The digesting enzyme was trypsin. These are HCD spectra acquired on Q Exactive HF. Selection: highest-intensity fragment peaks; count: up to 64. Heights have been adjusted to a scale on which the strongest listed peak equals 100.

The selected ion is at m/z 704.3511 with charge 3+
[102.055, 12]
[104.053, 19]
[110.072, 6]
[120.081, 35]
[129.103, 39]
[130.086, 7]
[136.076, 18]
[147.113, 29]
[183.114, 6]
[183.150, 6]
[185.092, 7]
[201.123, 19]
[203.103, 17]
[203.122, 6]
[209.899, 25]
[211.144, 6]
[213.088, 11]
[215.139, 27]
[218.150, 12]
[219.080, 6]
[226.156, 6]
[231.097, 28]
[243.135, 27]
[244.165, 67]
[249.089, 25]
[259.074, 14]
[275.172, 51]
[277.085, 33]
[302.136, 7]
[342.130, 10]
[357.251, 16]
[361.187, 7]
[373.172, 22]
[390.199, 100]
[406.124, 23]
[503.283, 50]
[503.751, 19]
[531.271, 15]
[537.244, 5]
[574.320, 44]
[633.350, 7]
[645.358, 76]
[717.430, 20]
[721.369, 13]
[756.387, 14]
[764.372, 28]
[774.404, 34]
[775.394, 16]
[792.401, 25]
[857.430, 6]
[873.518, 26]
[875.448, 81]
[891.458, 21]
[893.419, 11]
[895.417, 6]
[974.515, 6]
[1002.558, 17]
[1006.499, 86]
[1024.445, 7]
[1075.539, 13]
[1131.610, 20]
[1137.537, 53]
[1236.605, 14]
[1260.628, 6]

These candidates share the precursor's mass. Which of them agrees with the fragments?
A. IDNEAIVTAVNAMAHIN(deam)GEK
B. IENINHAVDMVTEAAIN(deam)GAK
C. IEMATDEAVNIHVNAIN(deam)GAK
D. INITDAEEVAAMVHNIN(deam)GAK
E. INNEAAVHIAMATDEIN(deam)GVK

The answer is B, IENINHAVDMVTEAAIN(deam)GAK. b and y ions matched to peaks: 1 for A, 19 for B, 7 for C, 5 for D and 2 for E.

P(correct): 0.99
Interpreted peaks:
102.055: imm. E
104.053: imm. M
110.072: imm. H
129.103: y1-H2O
130.086: y1-NH3
147.113: y1
201.123: y2-NH3
203.103: internal TE-CO
213.088: internal TE-H2O
215.139: a2
218.150: y2
231.097: internal TE
243.135: b2
275.172: y3
302.136: internal TEA
361.187: b6^2
373.172: y4-NH3
390.199: y4
503.283: y5
503.751: b9^2
574.320: y6
645.358: y7
721.369: b6
756.387: y8-H2O
764.372: y15^2
774.404: y8
792.401: b7
857.430: y9-H2O
875.448: y9
974.515: y10
1006.499: b9
1137.537: b10
1236.605: b11